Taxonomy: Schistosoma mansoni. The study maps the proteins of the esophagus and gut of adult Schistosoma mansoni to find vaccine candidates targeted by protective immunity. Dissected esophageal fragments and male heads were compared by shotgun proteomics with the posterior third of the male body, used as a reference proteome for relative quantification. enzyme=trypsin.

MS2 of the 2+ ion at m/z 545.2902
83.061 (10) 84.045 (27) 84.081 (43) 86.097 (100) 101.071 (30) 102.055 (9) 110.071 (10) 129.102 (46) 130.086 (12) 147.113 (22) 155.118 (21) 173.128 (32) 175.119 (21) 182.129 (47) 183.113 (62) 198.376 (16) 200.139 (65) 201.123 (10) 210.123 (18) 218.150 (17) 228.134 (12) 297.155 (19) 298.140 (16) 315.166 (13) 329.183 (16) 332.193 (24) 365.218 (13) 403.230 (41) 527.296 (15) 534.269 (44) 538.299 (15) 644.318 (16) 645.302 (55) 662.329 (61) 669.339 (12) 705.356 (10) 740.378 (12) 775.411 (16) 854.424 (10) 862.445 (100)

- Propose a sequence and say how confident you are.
  QVSIQMANAK [high, 99%]

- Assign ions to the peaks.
  imm. Q-NH3 84.05, imm. K-NH3 84.08, imm. L/I 86.10, a1 101.07, y1-H2O 129.10, y1-NH3 130.09, y1 147.11, a2 200.14, y2-NH3 201.12, b2-H2O 210.12, y2 218.15, b2 228.13, b3-H2O 297.16, b3-NH3 298.14, b3 315.17, SIQ internal 329.18, y3 332.19, y4 403.23, y5 534.27, b5-H2O 538.30, y6-NH3 645.30, y6 662.33, b6-H2O 669.34, b7-H2O 740.38, y7 775.41, b8-H2O 854.42, y8 862.45

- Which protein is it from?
  Dynein heavy chain, cytoplasmic (A0A3Q0KQP0), residues 1893 to 1902; number of other genes with the same peptide: 3.

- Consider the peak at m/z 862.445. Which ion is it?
  The peak at m/z 862.445 comes from y8, that is, the last 8 residues (SIQMANAK), charge 1+.

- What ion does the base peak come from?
  m/z 862.445 is due to y8, that is, the last 8 residues (SIQMANAK), charge 1+.